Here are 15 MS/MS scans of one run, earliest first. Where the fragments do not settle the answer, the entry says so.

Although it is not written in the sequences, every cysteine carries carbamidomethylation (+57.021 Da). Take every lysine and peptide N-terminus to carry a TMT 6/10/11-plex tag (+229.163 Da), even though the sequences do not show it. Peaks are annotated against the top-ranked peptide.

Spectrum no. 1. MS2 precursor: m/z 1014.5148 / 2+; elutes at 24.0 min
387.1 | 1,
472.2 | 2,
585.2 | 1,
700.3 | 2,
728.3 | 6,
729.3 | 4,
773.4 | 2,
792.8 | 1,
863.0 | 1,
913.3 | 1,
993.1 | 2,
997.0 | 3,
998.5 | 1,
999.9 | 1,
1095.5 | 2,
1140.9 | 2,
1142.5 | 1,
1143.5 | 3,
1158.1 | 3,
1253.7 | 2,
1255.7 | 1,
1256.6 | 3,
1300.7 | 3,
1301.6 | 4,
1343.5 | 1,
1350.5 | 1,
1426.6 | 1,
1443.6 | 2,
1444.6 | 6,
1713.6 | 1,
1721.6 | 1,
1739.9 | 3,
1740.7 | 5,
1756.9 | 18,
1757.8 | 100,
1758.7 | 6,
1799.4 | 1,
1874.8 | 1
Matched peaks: {"773.4": "y7", "1300.7": "y12", "472.2": "b2", "728.3": "b4", "1142.5": "b8", "1255.7": "b9", "1443.6": "b11", "1756.9": "b14", "1739.9": "b14-17"}
ID: NQQQPSTELSTPTDPR
Reliability: 0.90
Lower-ranked matches: -
Calculated monoisotopic mass: 2027.0123 Da | Matched intensity: 19% | Backbone bonds with an ion: 6 of 15 | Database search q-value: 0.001

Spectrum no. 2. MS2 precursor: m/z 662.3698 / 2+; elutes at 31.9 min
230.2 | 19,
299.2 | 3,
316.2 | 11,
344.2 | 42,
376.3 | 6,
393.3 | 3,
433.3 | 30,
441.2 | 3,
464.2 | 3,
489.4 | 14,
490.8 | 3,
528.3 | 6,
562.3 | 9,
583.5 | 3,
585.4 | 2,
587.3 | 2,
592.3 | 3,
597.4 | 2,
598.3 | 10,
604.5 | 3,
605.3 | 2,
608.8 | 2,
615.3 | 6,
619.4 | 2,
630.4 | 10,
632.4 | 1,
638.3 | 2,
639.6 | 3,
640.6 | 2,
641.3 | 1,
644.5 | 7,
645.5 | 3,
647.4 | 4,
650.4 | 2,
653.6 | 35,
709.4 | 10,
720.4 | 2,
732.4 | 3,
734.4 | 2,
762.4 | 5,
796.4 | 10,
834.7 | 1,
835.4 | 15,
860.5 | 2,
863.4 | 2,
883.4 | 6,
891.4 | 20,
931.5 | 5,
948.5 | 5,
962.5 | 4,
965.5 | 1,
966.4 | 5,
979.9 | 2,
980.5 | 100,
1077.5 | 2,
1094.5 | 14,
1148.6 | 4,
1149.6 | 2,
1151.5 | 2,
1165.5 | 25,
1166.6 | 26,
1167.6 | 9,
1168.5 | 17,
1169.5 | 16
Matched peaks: {"376.3": "y1", "433.3": "y2", "562.3": "y3", "709.4": "y4", "796.4": "y5", "883.4": "y6", "980.5": "y7", "490.8": "y7^2+", "344.2": "b1", "441.2": "b2", "528.3": "b3", "615.3": "b4", "762.4": "b5", "891.4": "b6", "948.5": "b7", "962.5": "y7-18", "598.3": "b4-17", "931.5": "b7-17", "316.2": "a1", "863.4": "a6", "653.6": "p-18^2+"}
ID: NPSSFEGK
Reliability: 0.99
Lower-ranked matches: -
Calculated monoisotopic mass: 1322.7236 Da | Matched intensity: 57% | Backbone bonds with an ion: 7 of 7 | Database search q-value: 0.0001

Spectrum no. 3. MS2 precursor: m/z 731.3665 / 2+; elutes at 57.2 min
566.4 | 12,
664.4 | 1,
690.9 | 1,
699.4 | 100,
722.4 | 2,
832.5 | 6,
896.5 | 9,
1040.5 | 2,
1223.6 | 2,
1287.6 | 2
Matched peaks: {"566.4": "y4", "896.5": "b5", "1287.6": "b8", "664.4": "y5-17", "722.4": "p-18^2+"}
ID: QM[+15.9949]LYDYVER
Reliability: 0.90
Lower-ranked matches: -
Calculated monoisotopic mass: 1460.7173 Da | Matched intensity: 19% | Backbone bonds with an ion: 2 of 8 | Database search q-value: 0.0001

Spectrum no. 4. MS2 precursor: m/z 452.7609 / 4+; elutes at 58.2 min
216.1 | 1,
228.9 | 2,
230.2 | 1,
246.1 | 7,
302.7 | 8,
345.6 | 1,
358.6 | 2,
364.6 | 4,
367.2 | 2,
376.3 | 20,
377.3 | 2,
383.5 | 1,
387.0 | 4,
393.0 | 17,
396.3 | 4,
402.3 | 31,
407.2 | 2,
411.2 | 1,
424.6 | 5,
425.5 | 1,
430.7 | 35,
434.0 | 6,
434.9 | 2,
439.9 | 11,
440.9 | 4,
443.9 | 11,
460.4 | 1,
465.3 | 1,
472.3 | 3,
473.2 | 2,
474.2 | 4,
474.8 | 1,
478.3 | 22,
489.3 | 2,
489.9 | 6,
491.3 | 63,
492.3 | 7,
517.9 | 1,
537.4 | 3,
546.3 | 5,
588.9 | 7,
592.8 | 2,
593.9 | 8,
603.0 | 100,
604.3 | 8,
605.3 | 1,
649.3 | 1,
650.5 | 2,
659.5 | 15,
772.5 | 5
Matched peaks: {"376.3": "y1", "491.3": "y2", "604.3": "y3", "592.8": "y8^2+", "367.2": "b1", "546.3": "b8^2+", "603.0": "b9^2+", "402.3": "b9^3+", "659.5": "b10^2+", "439.9": "b10^3+", "478.3": "b11^3+", "593.9": "b9-18^2+", "377.3": "y1 isotope", "492.3": "y2 isotope", "605.3": "y3 isotope"}
ID: HSGLWHSGLIDK
Reliability: 0.99
Lower-ranked matches: -
Calculated monoisotopic mass: 1807.0146 Da | Matched intensity: 64% | Backbone bonds with an ion: 6 of 11 | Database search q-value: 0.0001

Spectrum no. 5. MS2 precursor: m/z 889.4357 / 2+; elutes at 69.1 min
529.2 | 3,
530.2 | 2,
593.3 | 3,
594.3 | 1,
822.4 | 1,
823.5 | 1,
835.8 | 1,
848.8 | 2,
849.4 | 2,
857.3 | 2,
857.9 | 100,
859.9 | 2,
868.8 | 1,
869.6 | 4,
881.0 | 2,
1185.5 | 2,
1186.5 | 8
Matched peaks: {"1185.5": "y10", "593.3": "b3", "594.3": "b3 isotope"}
ID: TM[+15.9949]DYAEVSNTFVR
Reliability: 0.60
Lower-ranked matches: anything else (0.40)

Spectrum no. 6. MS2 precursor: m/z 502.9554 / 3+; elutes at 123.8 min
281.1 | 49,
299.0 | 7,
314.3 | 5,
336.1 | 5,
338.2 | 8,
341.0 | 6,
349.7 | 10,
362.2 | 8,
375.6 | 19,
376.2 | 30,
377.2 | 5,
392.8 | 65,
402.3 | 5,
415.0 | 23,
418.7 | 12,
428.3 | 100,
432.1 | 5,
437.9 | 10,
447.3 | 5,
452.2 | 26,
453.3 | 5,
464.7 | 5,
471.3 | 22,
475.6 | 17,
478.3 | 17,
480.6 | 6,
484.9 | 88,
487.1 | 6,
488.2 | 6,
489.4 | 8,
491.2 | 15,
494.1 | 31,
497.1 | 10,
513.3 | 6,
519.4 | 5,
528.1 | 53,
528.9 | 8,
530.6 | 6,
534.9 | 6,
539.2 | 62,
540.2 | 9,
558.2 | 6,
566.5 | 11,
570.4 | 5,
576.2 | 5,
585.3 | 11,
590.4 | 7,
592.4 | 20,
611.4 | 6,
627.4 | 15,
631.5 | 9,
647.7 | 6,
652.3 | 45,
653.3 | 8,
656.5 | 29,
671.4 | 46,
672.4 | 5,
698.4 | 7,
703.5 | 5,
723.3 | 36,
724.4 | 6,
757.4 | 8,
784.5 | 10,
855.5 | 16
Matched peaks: {"338.2": "y2", "452.2": "y3", "539.2": "y4", "652.3": "y5", "723.3": "y6", "362.2": "y6^2+", "418.7": "y7^2+", "558.2": "b4", "671.4": "b5", "784.5": "b6", "392.8": "b6^2+", "855.5": "b7", "428.3": "b7^2+", "484.9": "b8^2+", "528.1": "b9^2+", "585.3": "b10^2+", "475.6": "y8^2+ or b8-18^2+", "497.1": "p-18^3+", "453.3": "y3 isotope", "653.3": "y5 isotope", "672.4": "b5 isotope", "724.4": "y6 isotope"}
ID: AADALIAISNYR
Reliability: 0.99
Lower-ranked matches: -
Calculated monoisotopic mass: 1505.8405 Da | Matched intensity: 58% | Backbone bonds with an ion: 7 of 11 | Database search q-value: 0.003

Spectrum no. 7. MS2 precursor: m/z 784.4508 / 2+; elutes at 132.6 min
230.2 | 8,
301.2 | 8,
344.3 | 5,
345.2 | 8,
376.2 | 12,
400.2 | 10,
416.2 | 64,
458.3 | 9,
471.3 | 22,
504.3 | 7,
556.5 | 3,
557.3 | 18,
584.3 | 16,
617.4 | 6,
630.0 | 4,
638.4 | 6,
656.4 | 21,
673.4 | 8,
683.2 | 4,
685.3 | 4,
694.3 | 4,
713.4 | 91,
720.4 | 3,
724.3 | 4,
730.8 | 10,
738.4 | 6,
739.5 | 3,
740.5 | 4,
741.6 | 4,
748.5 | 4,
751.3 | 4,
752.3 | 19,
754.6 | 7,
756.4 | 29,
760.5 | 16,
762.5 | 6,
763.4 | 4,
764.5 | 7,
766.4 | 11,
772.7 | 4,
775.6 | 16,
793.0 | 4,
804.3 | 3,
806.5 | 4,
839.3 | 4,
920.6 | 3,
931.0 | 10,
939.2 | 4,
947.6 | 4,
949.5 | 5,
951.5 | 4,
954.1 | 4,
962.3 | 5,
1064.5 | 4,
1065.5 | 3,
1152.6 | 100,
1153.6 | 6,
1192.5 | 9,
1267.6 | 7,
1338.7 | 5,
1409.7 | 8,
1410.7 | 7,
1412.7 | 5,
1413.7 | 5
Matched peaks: {"376.2": "y1", "762.5": "y4", "345.2": "b1", "806.5": "b5", "1192.5": "b8", "416.2": "a2", "775.6": "p-18^2+", "763.4": "y4 isotope"}
ID: DVTFNIICK
Reliability: 0.45
Lower-ranked matches: anything else (0.55)

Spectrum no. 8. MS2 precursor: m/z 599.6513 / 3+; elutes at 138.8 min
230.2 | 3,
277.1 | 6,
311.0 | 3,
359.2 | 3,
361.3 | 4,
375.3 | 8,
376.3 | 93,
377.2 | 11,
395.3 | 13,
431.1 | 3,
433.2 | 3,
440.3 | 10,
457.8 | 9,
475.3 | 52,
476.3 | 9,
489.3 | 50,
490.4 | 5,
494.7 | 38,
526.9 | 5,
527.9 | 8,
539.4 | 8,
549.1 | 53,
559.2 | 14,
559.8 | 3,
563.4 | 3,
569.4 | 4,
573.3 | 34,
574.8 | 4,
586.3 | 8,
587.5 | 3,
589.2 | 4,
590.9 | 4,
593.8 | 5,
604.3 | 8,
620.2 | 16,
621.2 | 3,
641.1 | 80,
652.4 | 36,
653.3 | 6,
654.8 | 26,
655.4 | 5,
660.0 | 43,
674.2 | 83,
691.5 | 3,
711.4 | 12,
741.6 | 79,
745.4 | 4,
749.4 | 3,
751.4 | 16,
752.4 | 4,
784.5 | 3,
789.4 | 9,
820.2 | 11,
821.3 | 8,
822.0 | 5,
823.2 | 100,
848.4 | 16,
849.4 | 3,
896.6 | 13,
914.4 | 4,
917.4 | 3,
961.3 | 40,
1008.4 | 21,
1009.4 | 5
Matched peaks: {"376.3": "y1", "489.3": "y2", "652.4": "y3", "789.4": "y4", "395.3": "y4^2+", "475.3": "y5^2+", "589.2": "y7^2+", "691.5": "y9^2+", "620.2": "b3", "848.4": "b5", "1008.4": "b6", "573.3": "b7^2+", "654.8": "b8^2+", "711.4": "b9^2+", "377.2": "y1 isotope", "490.4": "y2 isotope", "621.2": "b3 isotope", "653.3": "y3 isotope", "849.4": "b5 isotope", "1009.4": "b6 isotope"}
ID: WGFPMCHYLK
Reliability: 0.99
Lower-ranked matches: -
Calculated monoisotopic mass: 1795.9308 Da | Matched intensity: 36% | Backbone bonds with an ion: 7 of 9 | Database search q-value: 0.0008

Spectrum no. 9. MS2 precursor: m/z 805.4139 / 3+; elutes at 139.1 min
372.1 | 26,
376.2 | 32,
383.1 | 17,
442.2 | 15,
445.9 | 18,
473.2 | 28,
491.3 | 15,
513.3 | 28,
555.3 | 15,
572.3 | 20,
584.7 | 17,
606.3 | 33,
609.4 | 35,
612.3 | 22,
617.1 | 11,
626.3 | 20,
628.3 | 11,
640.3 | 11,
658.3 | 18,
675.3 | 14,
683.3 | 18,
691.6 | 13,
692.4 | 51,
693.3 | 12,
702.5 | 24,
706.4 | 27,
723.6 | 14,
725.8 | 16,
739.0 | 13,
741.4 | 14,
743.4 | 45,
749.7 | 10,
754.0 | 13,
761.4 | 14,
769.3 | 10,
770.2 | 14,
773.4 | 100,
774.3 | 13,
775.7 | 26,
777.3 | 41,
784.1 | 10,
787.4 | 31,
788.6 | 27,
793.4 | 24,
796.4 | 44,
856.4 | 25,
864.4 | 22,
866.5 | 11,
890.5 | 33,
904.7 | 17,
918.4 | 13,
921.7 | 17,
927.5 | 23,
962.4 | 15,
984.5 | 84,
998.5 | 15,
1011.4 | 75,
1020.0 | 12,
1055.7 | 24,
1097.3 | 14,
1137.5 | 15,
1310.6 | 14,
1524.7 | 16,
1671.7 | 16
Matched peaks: {"376.2": "y1", "491.3": "y2", "606.3": "y3", "743.4": "y4", "372.1": "y4^2+", "890.5": "y5", "445.9": "y5^2+", "702.5": "y10^2+", "864.4": "b5", "1011.4": "b6", "1310.6": "b9", "706.4": "b10^2+", "1524.7": "b11", "1671.7": "b12", "962.4": "b14^2+", "473.2": "y2-18", "683.3": "b4-18", "754.0": "b11-18^2+", "572.3": "a3 or y12^3+"}
ID: EQLTYFPSDTLFHDDK
Reliability: 0.99
Lower-ranked matches: -
Calculated monoisotopic mass: 2413.2207 Da | Matched intensity: 33% | Backbone bonds with an ion: 9 of 15 | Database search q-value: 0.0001

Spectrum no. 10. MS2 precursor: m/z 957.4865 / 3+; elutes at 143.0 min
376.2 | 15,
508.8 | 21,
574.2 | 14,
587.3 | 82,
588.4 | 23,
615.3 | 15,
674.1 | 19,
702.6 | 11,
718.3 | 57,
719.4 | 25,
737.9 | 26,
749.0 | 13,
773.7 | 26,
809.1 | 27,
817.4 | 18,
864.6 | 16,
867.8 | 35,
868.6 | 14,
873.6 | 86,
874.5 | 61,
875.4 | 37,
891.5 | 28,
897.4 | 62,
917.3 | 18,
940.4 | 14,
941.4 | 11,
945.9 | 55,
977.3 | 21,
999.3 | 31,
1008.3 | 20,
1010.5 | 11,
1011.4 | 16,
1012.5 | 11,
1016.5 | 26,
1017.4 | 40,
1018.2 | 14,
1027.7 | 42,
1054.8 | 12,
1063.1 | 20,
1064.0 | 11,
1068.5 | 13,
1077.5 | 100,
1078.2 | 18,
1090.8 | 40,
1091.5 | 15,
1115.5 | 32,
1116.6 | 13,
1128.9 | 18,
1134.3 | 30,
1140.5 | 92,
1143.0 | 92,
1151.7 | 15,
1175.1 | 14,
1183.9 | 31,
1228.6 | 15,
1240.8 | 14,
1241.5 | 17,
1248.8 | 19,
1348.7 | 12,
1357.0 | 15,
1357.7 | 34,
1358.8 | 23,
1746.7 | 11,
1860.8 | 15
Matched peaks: {"376.2": "y1", "587.3": "y3", "718.3": "y4", "817.4": "y5", "874.5": "y6", "1128.9": "y18^2+", "615.3": "b3", "1016.5": "b7", "508.8": "b7^2+", "1115.5": "b8", "1228.6": "b9", "1357.7": "b10", "809.1": "b12^2+", "873.6": "b13^2+", "999.3": "b15^2+", "1027.7": "b16^2+", "1077.5": "b17^2+", "1143.0": "b18^2+", "864.6": "b13-18^2+", "588.4": "y3 isotope", "719.4": "y4 isotope", "875.4": "y6 isotope", "1116.6": "b8 isotope", "1358.8": "b10 isotope"}
ID: QQECGIAVLEQMENHGVMPNK
Reliability: 0.99
Lower-ranked matches: -
Calculated monoisotopic mass: 2869.4290 Da | Matched intensity: 50% | Backbone bonds with an ion: 12 of 20 | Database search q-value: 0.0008

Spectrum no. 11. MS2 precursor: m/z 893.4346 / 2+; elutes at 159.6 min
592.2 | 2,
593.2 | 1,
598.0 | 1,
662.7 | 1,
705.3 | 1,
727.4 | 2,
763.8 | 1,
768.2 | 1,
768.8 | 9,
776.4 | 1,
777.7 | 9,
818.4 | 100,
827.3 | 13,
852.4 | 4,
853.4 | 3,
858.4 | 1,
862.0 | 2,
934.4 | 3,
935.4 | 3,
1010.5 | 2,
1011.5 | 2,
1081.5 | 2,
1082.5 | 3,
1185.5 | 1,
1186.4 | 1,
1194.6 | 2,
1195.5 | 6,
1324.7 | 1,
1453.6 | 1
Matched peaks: {"592.2": "y5", "934.4": "y9", "852.4": "b6", "1010.5": "b8", "1081.5": "b9", "1194.6": "b10"}
ID: FSDSSVSAAIEETVD
Reliability: 0.90
Lower-ranked matches: -
Calculated monoisotopic mass: 1784.8519 Da | Matched intensity: 8% | Backbone bonds with an ion: 4 of 14 | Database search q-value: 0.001

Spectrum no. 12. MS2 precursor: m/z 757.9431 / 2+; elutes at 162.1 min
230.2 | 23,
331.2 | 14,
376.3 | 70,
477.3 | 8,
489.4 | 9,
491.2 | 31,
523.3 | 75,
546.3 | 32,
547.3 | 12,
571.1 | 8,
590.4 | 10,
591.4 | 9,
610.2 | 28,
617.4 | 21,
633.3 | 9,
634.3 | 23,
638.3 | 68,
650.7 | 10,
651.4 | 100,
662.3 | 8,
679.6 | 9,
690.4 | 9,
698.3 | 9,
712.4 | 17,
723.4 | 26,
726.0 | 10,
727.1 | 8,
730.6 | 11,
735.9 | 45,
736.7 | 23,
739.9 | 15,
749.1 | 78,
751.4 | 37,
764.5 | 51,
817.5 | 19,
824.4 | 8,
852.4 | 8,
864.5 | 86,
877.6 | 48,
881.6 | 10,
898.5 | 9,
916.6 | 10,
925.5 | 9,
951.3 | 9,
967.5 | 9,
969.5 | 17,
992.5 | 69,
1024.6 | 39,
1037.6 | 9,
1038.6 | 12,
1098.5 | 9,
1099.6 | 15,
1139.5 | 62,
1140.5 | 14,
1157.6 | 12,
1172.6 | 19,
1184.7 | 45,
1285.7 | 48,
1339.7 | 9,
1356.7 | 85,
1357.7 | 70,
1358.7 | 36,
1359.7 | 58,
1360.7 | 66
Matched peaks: {"376.3": "y1", "523.3": "y2", "651.4": "y3", "764.5": "y4", "877.6": "y5", "1024.6": "y6", "1184.7": "y7", "331.2": "b1", "491.2": "b2", "638.3": "b3", "751.4": "b4", "864.5": "b5", "992.5": "b6", "1139.5": "b7", "633.3": "y3-18", "634.3": "y3-17", "610.2": "a3", "723.4": "a4", "749.1": "p-18^2+", "1140.5": "b7 isotope"}
ID: TCFLIQFK
Reliability: 0.99
Lower-ranked matches: -
Calculated monoisotopic mass: 1513.8733 Da | Matched intensity: 53% | Backbone bonds with an ion: 7 of 7 | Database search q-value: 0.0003

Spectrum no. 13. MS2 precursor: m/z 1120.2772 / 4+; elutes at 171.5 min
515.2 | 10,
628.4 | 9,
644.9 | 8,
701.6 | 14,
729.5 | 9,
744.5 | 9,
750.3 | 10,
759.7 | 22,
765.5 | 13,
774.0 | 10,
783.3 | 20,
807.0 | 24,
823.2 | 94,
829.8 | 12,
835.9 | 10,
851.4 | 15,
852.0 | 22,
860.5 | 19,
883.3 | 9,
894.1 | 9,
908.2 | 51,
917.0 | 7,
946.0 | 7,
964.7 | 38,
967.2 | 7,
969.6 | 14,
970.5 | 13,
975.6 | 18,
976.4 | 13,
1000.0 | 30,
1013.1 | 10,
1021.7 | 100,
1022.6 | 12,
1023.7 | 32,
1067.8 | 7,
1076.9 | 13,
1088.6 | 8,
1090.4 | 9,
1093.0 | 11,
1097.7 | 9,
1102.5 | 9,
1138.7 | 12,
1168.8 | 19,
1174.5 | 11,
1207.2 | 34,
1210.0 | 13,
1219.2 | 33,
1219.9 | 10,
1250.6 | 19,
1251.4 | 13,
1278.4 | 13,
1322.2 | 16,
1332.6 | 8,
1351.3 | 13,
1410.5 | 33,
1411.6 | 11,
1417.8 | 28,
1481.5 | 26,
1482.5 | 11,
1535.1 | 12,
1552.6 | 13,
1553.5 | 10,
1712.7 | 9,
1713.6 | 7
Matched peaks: {"515.2": "y5", "628.4": "y6", "729.5": "y7", "860.5": "y8", "975.6": "y9", "1090.4": "y10", "1250.6": "y11", "1410.5": "y12", "1481.5": "y13", "1552.6": "y14", "1712.7": "y15", "1219.2": "y22^2+", "1332.6": "y24^2+", "1417.8": "y26^2+", "644.9": "b9^2+", "701.6": "b10^2+", "765.5": "b11^2+", "823.2": "b12^2+", "908.2": "b14^2+", "964.7": "b15^2+", "1021.7": "b16^2+", "1138.7": "b18^2+", "1174.5": "b19^2+", "783.3": "b19^3+", "835.9": "b21^3+", "1000.0": "b25^3+", "1535.1": "b26^2+", "1023.7": "b26^3+", "1168.8": "b29^3+", "1207.2": "b30^3+", "1322.2": "b33^3+", "1093.0": "y20-18^2+", "851.4": "b13^2+ or y23^3+", "1210.0": "b20^2+ or y22-18^2+", "976.4": "y9 isotope", "1251.4": "y11 isotope", "1411.6": "y12 isotope", "1482.5": "y13 isotope", "1553.5": "y14 isotope", "1713.6": "y15 isotope"}
ID: YAGRPLQCLIQDGILNPHAASCTCAACCDDMTLSGPVR
Reliability: 0.99
Lower-ranked matches: -
Calculated monoisotopic mass: 4477.0731 Da | Matched intensity: 76% | Backbone bonds with an ion: 21 of 37 | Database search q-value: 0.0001

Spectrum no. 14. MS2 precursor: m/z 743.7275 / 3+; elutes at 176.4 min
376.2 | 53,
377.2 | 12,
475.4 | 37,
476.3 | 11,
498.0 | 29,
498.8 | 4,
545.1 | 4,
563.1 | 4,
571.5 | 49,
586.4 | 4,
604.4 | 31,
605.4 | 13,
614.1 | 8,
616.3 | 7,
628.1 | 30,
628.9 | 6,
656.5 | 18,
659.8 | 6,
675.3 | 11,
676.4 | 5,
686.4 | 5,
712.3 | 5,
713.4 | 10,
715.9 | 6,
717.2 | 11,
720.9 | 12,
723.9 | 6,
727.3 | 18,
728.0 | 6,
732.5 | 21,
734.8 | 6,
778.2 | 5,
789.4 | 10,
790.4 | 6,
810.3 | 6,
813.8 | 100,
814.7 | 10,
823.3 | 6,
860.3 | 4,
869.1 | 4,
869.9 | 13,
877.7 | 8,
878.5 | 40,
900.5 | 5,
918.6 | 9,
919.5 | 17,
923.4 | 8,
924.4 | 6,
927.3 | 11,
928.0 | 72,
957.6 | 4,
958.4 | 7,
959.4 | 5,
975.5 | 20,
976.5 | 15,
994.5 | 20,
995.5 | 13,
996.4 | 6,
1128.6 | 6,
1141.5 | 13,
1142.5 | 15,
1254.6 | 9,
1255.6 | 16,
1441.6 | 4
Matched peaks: {"376.2": "y1", "475.4": "y2", "604.4": "y3", "675.3": "y4", "789.4": "y5", "975.5": "y7", "545.1": "y8^2+", "810.3": "b5", "923.4": "b6", "994.5": "b7", "498.0": "b7^2+", "1141.5": "b8", "571.5": "b8^2+", "1254.6": "b9", "628.1": "b9^2+", "656.5": "b10^2+", "720.9": "b11^2+", "813.8": "b13^2+", "877.7": "b14^2+", "586.4": "y3-18", "900.5": "y6-18", "957.6": "y7-18", "958.4": "y7-17", "918.6": "y6 or b15-18^2+", "927.3": "y15^2+ or b15^2+", "476.3": "y2 isotope", "605.4": "y3 isotope", "676.4": "y4 isotope", "790.4": "y5 isotope", "924.4": "b6 isotope", "959.4": "y7-17 isotope", "995.5": "b7 isotope"}
ID: M[+15.9949]TSNMLAFLGENAEVK
Reliability: 0.60
Lower-ranked matches: MTSNM[+15.9949]LAFLGENAEVK (0.40)
These differ only in where the modification sits.

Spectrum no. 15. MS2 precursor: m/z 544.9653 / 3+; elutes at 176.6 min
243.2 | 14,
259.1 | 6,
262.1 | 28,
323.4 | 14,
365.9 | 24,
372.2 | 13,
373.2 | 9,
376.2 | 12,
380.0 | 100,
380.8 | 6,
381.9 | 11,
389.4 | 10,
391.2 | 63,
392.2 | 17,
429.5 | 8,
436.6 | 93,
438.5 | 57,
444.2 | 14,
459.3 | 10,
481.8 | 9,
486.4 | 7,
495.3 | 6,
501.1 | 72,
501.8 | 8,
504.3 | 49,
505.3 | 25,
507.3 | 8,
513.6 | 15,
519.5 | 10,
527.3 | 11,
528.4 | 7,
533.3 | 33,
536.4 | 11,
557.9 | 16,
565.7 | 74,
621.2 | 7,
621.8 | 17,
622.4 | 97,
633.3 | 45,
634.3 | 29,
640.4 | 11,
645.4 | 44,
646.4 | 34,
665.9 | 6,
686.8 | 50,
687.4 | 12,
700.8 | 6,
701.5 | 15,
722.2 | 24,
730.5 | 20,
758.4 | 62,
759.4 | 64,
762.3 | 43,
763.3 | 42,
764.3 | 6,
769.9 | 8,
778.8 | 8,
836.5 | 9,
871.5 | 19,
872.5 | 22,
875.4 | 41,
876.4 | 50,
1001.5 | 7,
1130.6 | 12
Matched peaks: {"262.1": "y2", "391.2": "y3", "504.3": "y4", "633.3": "y5", "762.3": "y6", "381.9": "y6^2+", "875.4": "y7", "438.5": "y7^2+", "459.3": "b2", "645.4": "b3", "323.4": "b3^2+", "758.4": "b4", "871.5": "b5", "436.6": "b5^2+", "501.1": "b6^2+", "565.7": "b7^2+", "621.8": "b8^2+", "686.8": "b9^2+", "392.2": "y3 isotope"}
ID: TQWILEEIESR
Reliability: 0.99
Lower-ranked matches: -
Calculated monoisotopic mass: 1631.8722 Da | Matched intensity: 48% | Backbone bonds with an ion: 8 of 10 | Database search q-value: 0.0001

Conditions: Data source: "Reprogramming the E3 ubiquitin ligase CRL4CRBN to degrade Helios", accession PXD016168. Derived from Homo sapiens. Sample conditions: run type: fraction series; strain: Jurkat; material: cells; health: T-cell acute lymphoblastic leukemia cell line; time: 4 hours; tmt channels: vehicle (DMSO) x3, ALV1 1 µM, ALV2 1 µM; fraction: 6. Digestion protease: trypsin. Note that the data were acquired on Orbitrap Fusion Lumos with CID fragmentation. Fragments were measured at unit resolution, so match them within 0.5 m/z.